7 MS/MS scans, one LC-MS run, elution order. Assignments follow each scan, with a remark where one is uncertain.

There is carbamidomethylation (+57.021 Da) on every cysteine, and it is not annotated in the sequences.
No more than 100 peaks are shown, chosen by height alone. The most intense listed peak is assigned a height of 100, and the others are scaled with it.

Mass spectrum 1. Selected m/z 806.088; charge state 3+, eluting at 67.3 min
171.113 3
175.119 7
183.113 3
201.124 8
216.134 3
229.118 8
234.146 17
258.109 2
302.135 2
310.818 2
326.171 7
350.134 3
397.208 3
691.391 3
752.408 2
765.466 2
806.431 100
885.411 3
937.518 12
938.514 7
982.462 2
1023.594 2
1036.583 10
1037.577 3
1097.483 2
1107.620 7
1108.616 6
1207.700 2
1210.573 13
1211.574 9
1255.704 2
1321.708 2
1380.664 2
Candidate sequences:
1. IDDN(+0.98)GNRVPLDVAVGDRVLYSK: 0.65
2. IDDNGN(+0.98)RVPLDVAVGDRVLYSK: 0.20
3. IDDNGN(+0.98)RVPIDVAVGDRVLYSK: 0.10
Fragment matches for the first candidate: int. VA 171.113; a2 201.124; y2-H2O 216.134; b2 229.118; y2 234.146; int. PLD 326.171; y3 397.208; y6 765.466; b8 885.411; y8 937.518; y8 isotope 938.514; b9 982.462; y9 1036.583; y9 isotope 1037.577; y10 1107.620; y10 isotope 1108.616; b11 1210.573; b11 isotope 1211.574; y12 1321.708; b13 1380.664

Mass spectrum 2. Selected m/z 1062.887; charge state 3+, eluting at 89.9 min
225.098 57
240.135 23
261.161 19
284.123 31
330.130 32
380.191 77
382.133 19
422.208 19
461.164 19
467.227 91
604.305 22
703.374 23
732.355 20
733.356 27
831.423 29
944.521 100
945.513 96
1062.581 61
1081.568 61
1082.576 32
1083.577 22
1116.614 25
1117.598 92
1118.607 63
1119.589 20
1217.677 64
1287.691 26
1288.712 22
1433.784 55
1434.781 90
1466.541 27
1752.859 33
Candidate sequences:
1. LEHSPGAQFGLAEISVDPAALHGAITGLQER picked at isotope +2: 0.55
Fragment matches: int. PAA 240.135; int. DPA 284.123; b3 380.191; b4 467.227; y6 703.374; y9 944.521; y10 1081.568; y10 isotope 1082.576; y10 2nd isotope 1083.577; y14 1433.784; y14 isotope 1434.781

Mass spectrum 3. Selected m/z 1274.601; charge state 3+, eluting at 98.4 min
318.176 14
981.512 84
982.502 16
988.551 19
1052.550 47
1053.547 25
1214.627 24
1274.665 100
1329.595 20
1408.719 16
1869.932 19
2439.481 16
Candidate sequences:
1. LTLVHVSSDYVFDGTNDDAYAEGDAIAPLGVYGM(+15.99)TK picked at isotope +1: 0.40
2. LTLVHVSSDYVFDGTN(+0.98)DDAYAEGDAIAPLGVYGM(+15.99)TK: 0.15
Fragment matches for the first candidate: y9 981.512; y10-CH4SO 988.551; y10 1052.550; y10 isotope 1053.547; b11 1214.627; y14 1408.719

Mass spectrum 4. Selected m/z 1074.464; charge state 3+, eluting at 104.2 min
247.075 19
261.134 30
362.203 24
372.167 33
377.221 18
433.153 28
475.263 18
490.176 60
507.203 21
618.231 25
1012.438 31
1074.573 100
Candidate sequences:
1. MDWGQPLFGYDFGDPDSRNDDDSAAAMVK picked at isotope +1: 0.55
Fragment matches: b2 247.075; int. WGQ 372.167; y3 377.221; b3 433.153; b4 490.176; b5 618.231

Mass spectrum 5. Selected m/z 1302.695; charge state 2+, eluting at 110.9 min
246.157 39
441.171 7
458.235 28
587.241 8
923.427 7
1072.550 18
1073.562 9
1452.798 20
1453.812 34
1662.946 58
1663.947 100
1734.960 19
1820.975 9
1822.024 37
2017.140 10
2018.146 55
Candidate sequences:
1. GADAGSQPVSAPLPAVISITEALPDAR picked at isotope +1: 0.90
Matched intensity: 88%
Fragment matches: y2 246.157; b6-H2O 441.171; y4 458.235; b7 587.241; b11-H2O 923.427; y10 1072.550; y10 isotope 1073.562; y14 1452.798; y14 isotope 1453.812; y16 1662.946; y16 isotope 1663.947; y18 1820.975; y20 2017.140; y20 isotope 2018.146

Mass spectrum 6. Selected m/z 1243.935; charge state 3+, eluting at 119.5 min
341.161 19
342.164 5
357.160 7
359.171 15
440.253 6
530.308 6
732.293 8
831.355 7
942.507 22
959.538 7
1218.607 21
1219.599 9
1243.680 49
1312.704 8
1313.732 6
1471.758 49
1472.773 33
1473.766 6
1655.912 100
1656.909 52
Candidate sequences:
1. ATWLPQLTAMSEFGGYCLTEPGVGSDAANVATSAVR picked at isotope +2: 0.60
Fragment matches: b3-H2O 341.161; b3-H2O isotope 342.164; b3 359.171; int. PQLT 440.253; y10-NH3 942.507; y10 959.538; y13 1218.607; y16 1471.758; y16 isotope 1472.773; y16 2nd isotope 1473.766

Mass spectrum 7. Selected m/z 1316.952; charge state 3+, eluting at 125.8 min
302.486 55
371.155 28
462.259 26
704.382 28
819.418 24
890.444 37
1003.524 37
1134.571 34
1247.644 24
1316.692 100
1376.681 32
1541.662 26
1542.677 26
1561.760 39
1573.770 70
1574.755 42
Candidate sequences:
1. GFADDDVVHVDGTVNPASDMETINAELMLADLETVDK picked at isotope +2: 0.90
Matched intensity: 58%
Protein: Ribosome-binding ATPase YchF (ychF, A0AAD3X3V4)
Residues: 106-142
Fragment matches: int. PASD 371.155; y4 462.259; y6 704.382; y7 819.418; y8 890.444; y9 1003.524; y10 1134.571; y11 1247.644; y12 1376.681; b15 1541.662; b15 isotope 1542.677; y14 1561.760

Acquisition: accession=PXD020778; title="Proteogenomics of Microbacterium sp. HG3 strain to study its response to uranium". In terms of species, the sample is from Microbacterium sp. Recorded for this sample: strain: HG3. Proteins were subjected to digestion with trypsin. Instrument used: Q Exactive HF.